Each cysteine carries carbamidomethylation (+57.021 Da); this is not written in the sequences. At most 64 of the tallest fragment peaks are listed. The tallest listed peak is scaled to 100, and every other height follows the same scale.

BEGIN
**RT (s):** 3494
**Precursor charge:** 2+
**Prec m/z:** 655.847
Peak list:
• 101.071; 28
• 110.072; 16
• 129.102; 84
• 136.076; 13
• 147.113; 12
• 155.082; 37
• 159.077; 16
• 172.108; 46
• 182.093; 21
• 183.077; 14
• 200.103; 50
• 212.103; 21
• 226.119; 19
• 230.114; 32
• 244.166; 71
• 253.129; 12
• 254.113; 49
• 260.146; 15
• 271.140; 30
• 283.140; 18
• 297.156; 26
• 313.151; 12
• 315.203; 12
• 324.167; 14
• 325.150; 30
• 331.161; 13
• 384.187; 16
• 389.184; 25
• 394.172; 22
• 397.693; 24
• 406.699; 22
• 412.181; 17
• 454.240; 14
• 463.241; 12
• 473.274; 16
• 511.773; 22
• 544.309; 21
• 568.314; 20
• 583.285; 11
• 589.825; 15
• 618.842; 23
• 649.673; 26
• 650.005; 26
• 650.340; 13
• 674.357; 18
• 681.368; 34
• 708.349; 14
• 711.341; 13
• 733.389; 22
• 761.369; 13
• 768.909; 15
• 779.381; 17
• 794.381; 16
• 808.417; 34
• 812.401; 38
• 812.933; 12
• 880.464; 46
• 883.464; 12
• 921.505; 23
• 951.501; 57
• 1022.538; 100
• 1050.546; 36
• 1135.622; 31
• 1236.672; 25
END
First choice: MKEIAEAYLGGK picked at isotope +1, more likely than not, 75%
Fragment ions: y1 at 147.113, y8 at 808.417, y9 at 921.505, y10 at 1050.546, y11^2+ at 589.825, b2 at 260.146, b3 at 389.184, y1-H2O at 129.102, Y immonium at 136.076
Probable co-eluting peptide: QAAASATQTIAAAQHAASAPK/3 at m/z 655.68, with b2 at 200.103, y2 at 244.166, b3 at 271.140, y3 at 315.203, y5 at 473.274, y6 at 544.309, y7 at 681.368, y9 at 880.464, y10 at 951.501, y11 at 1022.538, y12 at 1135.622, y13 at 1236.672

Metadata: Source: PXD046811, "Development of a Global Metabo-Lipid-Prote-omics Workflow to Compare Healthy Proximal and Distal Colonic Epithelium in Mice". The sample is from Mus musculus. Sample conditions: genotype: wild type; health: healthy. The enzyme used for digestion was trypsin. MS2 spectra: HCD, acquired on Q Exactive HF-X.